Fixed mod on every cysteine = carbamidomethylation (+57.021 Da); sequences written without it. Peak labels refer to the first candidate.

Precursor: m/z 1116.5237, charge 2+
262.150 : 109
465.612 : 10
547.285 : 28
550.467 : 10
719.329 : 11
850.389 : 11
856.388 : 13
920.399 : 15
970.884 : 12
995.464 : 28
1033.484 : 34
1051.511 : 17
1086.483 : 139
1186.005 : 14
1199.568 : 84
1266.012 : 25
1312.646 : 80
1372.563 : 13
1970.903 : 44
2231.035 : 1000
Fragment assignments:
262.150 → y2 +SR
547.285 → y5 +LGN(deam)
719.329 → y7 +GD
856.388 → y8 +H
1086.483 → y10 +TE
1199.568 → y11 +I
1312.646 → y12 +L
995.464 → y18²⁺
920.399 → b8
1033.484 → b9 +L
1970.903 → b18
Peptide call: IEGYDDQVLITEHGDLGN(deam)SR
Confidence: fairly high
Lower-ranked matches: nothing close
Chemical formula: C94H146N26O37 | Precursor error: -0.6 ppm | Observed mass: 2231.033 Da | Residues the ladder does not order: I1-E2, G3-V8, T11-E12, G14-D15, L16-N18, S19-R20

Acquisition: The sample is from Mus musculus. Conditions of this sample: material: CD4+ effector T cells; extract: Strep-Tactin affinity purification of PD-1 complexes. Proteins were subjected to digestion with trypsin. Acquisition instrument: Orbitrap Fusion Lumos. Processing: isotope clusters collapsed and converted to charge 1; other peaks left as measured.